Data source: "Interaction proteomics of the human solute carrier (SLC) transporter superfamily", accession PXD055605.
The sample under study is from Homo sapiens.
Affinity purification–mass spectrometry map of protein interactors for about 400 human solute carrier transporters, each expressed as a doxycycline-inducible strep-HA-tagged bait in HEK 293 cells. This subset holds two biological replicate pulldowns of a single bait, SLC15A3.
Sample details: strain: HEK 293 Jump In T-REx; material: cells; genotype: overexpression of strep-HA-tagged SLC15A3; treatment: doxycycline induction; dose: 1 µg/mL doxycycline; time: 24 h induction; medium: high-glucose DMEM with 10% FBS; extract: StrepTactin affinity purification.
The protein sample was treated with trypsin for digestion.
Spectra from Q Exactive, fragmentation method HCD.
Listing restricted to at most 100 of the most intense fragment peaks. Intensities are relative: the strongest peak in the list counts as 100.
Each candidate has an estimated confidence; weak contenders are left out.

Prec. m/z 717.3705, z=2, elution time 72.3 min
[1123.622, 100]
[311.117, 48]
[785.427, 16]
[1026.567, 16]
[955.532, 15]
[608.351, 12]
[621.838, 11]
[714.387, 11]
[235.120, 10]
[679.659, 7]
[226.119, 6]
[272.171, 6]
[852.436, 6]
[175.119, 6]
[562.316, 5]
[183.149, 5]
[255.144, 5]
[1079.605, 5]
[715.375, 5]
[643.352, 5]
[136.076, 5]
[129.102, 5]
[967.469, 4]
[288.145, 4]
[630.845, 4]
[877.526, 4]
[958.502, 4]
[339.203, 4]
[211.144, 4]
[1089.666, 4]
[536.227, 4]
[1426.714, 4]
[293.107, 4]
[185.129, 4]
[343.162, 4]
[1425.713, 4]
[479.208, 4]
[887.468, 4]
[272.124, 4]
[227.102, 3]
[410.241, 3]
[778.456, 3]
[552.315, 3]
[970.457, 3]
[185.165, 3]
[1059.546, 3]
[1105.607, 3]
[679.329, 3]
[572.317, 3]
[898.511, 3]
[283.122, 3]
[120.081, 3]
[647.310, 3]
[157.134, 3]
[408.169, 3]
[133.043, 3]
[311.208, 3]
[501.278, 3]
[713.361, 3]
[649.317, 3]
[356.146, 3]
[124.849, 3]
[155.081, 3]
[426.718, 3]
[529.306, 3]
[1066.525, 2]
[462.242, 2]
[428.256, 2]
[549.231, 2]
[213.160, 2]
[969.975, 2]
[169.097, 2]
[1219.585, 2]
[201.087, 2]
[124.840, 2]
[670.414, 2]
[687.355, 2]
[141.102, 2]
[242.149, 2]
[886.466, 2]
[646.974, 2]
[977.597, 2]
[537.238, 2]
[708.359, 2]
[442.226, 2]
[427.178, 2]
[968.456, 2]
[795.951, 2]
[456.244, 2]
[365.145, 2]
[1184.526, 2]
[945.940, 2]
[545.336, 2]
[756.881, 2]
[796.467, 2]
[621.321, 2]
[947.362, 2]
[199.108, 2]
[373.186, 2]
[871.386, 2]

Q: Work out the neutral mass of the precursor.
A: It is 1432.726 Da, since (m/z − 1.00728) × 2 gives that value.

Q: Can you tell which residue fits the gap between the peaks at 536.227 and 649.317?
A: Difference 113.090, in line with leucine or isoleucine (L/I) (residue mass 113.084).

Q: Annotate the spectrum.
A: y1 +R = 175.119, y2 +P = 272.171, y5 +AGT = 501.278, y6 +A = 572.317, y7 +A = 643.352, y8 +A = 714.387, y9 +A = 785.427, y10 +L = 898.511, y11 +G = 955.532, y12 +A = 1026.567, y13 +P = 1123.622, y13^2+ = 562.316, y14^2+ +H = 630.845, b2 +[+42.0106]-MH = 311.117, b3 +P = 408.169, b4 +A = 479.208, b5 +G = 536.227, b6 +L = 649.317, y2-17 = 255.144, y13-18 = 1105.607, y14-18^2+ = 621.838, b2-18 = 293.107, a2 = 283.122, a6 = 621.321, precursor-18^2+ = 708.359, internal PA-28 = 141.102, internal LA-28 = 157.134, internal PA = 169.097, internal LA = 185.129, internal TP = 199.108, internal PAG = 226.119, internal HP = 235.120, internal AGL = 242.149, internal PAGL = 339.203, internal PAGLA = 410.241

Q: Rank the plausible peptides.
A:
1) [+42.0106]-MHPAGLAAAAAGTPR (99%)
Apparently also in the isolation window: LPPEEASPYVVDHGESGPLR, charge 3, m/z 717.02; its peaks: b2 = 211.144, y5 = 529.306, y7 = 715.375, y8 = 852.436, y10 = 1066.525, y13 = 1425.713